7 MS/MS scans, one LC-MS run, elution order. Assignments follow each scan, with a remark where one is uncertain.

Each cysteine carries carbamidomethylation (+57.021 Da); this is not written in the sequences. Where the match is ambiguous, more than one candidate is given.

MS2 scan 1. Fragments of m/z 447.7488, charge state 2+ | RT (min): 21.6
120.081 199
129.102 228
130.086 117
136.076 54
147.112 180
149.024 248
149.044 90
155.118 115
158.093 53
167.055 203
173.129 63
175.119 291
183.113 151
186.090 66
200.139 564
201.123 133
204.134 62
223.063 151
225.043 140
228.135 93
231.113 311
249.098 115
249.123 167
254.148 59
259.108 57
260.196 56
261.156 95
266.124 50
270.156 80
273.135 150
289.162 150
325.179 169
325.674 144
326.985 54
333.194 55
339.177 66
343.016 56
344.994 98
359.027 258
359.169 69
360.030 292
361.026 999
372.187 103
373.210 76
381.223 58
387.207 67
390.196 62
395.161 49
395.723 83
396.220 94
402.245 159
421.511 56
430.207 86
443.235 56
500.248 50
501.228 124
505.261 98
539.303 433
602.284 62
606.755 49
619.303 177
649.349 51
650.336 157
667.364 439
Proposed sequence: NIQHINR
Reliability: probable
Calculated monoisotopic mass: 893.4831 Da | Bond coverage: 5 of 6 | Organism: Homo sapiens | Order taken from the database: N1-I2
Fragment annotation: 158.09 -> y1-NH3 | 175.12 -> y1 | 200.14 -> a2 | 228.14 -> b2 | 270.16 -> y4 2+ | 289.16 -> y2 | 325.67 -> y5-NH3 2+ | 402.25 -> y3 | 539.30 -> y4 | 650.34 -> y5-NH3 | 667.36 -> y5

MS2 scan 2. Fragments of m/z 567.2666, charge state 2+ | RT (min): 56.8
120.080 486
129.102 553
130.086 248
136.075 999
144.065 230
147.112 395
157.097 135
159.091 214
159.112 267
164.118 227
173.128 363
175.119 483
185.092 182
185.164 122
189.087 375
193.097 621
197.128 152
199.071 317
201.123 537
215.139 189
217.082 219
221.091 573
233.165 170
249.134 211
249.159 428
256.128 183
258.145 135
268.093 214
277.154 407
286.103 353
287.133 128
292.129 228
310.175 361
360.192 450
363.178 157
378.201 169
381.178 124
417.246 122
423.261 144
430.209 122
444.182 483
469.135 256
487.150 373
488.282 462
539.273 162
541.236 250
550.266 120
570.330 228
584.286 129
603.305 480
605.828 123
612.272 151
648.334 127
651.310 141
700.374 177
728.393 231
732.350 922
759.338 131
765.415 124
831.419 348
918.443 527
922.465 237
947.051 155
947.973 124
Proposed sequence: no confident match

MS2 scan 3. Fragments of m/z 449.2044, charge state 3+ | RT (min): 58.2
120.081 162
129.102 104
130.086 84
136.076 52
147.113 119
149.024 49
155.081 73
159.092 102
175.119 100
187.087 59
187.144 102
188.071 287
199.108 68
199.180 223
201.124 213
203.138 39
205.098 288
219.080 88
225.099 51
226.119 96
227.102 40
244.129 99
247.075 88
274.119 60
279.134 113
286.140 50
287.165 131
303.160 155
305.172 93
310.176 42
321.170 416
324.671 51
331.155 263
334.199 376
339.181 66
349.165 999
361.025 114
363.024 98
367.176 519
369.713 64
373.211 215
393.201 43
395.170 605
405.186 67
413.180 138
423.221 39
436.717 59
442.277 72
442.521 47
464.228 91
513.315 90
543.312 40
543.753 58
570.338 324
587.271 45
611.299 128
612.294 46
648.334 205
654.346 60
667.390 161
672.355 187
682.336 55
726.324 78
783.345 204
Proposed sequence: none found

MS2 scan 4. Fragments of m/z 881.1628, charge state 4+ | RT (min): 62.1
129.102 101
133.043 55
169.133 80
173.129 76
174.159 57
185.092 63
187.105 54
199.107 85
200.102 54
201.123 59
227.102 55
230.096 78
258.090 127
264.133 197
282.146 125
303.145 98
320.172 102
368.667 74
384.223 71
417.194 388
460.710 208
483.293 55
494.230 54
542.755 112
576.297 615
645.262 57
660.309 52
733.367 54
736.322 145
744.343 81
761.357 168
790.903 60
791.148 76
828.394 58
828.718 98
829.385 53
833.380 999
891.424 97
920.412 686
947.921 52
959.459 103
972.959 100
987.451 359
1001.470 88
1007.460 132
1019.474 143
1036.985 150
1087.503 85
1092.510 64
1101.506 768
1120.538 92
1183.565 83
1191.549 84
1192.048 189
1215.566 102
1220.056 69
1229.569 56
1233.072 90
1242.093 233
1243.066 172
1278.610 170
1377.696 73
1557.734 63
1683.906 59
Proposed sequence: unknown

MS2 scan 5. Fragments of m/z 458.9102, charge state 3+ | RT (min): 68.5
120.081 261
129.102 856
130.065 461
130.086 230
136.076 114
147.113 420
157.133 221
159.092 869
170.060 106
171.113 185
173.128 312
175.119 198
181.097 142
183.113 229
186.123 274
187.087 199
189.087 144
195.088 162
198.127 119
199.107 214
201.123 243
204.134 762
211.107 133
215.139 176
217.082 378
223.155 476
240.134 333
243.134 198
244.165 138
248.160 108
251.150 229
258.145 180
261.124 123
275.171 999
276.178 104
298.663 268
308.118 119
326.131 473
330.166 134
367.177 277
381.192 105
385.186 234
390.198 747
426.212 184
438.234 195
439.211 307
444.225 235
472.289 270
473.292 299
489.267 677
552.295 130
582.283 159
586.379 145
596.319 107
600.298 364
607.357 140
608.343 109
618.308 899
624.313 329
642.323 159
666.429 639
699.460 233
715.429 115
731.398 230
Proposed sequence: unknown

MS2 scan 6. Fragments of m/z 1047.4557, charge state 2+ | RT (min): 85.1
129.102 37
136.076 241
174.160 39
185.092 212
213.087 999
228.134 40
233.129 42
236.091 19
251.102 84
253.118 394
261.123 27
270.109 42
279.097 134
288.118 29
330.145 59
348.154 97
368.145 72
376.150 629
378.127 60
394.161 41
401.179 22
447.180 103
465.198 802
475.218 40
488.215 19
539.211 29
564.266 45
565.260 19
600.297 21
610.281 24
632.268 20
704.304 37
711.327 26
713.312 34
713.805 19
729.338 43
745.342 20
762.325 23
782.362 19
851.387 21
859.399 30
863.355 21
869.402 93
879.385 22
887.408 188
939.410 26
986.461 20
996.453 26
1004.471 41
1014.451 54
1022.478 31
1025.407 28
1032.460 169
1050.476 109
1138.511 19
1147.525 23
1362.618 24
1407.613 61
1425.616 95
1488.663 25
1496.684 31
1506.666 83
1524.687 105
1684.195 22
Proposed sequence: none found

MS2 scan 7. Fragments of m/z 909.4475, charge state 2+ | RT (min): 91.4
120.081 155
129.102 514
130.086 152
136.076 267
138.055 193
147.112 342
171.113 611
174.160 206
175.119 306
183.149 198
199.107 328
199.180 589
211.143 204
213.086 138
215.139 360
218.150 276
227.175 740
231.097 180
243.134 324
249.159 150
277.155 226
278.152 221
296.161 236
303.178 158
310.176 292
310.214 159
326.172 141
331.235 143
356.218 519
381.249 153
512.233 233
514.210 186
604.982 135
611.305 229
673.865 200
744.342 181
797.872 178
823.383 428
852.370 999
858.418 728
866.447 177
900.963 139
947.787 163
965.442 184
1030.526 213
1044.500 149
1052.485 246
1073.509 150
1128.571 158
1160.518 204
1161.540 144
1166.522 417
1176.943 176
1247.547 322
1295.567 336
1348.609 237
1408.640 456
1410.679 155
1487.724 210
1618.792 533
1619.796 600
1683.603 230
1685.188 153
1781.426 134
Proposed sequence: not identified

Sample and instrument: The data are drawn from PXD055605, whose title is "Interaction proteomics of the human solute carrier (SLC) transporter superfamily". Species: Homo sapiens. Affinity purification–mass spectrometry map of protein interactors for about 400 human solute carrier transporters, each expressed as a doxycycline-inducible strep-HA-tagged bait in HEK 293 cells. This subset holds two biological replicate pulldowns of a single bait, SLC15A3. Sample details: strain: HEK 293 Jump In T-REx; material: cells; genotype: overexpression of strep-HA-tagged SLC15A3; treatment: doxycycline induction; dose: 1 µg/mL doxycycline; time: 24 h induction; medium: high-glucose DMEM with 10% FBS; extract: StrepTactin affinity purification. The proteins had been digested by trypsin. Mass spectrometer: Q Exactive. Fragmentation method: HCD.